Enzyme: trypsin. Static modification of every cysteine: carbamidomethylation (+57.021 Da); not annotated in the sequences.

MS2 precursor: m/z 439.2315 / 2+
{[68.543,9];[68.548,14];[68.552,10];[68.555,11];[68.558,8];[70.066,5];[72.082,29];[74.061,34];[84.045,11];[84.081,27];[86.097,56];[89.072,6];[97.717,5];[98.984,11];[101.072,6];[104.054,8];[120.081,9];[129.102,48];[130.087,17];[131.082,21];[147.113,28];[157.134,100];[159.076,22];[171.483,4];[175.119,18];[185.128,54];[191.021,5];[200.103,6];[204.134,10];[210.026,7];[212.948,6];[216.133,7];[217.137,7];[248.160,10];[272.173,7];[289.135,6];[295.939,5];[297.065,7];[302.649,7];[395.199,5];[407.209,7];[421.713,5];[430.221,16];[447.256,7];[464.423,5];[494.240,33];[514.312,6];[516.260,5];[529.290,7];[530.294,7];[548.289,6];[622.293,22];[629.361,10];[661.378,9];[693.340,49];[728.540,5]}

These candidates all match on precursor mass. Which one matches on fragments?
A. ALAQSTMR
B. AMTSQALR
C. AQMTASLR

A, namely ALAQSTMR. b and y ions with a match: 6 for A, 1 for B and 2 for C.

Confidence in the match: 99%
Labelled peaks: 74.061: imm. T | 84.045: imm. Q-NH3 | 86.097: imm. L/I | 101.072: imm. Q | 104.054: imm. M | 157.134: a2 | 175.119: y1 | 185.128: b2 | 200.103: int AQ | 289.135: y2-NH3 | 302.649: y5-H2O++ | 395.199: y7-NH3++ | 407.209: y3 | 430.221: precursor-H2O++ | 494.240: y4 | 622.293: y5 | 693.340: y6